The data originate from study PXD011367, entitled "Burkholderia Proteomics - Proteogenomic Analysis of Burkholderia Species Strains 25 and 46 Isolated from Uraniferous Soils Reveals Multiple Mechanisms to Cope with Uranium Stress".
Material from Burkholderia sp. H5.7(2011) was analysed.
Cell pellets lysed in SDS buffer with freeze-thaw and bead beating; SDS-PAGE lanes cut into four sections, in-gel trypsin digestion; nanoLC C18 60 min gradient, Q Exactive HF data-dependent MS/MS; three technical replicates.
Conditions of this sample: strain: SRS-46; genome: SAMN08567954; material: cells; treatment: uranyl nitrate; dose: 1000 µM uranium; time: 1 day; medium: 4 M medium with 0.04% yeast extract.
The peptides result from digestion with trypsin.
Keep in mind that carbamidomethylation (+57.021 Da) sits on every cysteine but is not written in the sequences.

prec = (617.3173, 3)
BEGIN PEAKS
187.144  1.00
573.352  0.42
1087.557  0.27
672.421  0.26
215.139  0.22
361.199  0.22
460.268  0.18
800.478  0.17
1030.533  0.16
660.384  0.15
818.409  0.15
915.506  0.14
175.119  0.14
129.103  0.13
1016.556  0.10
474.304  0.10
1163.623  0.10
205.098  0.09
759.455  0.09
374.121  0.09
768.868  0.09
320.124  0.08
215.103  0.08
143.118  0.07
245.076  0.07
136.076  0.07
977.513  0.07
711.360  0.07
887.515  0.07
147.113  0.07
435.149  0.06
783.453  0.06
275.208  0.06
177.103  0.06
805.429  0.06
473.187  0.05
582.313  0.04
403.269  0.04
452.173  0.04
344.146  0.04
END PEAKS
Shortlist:
- TIVDEEFEQVWAQKK 99%
Modifications: none
Mass error: +2.3 ppm
Intensity explained: 52%
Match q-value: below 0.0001
Neutral mass: 1848.930 Da
Order taken from the database: T1-I2
Marked peaks: 129.10: y1-H2O, 147.11: y1, 187.14: a2, 215.10: int. VD, 215.14: b2, 245.08: int. DE, 275.21: y2, 344.15: int. VDE, 374.12: int. DEE, 403.27: y3, 473.19: int. VDEE, 474.30: y4, 582.31: y9(2+), 660.38: y5, 711.36: y11(2+), 759.46: y6, 768.87: y12(2+), 818.41: y13(2+), 887.52: y7, 1016.56: y8, 1163.62: y9
Looks chimeric with: FGDDQVLVWR, 2+, precursor 617.82. Ions: 175.12: y1, 205.10: b2, 320.12: b3, 361.20: y2, 435.15: b4, 460.27: y3, 573.35: y4, 672.42: y5, 800.48: y6, 915.51: y7, 1030.53: y8, 1087.56: y9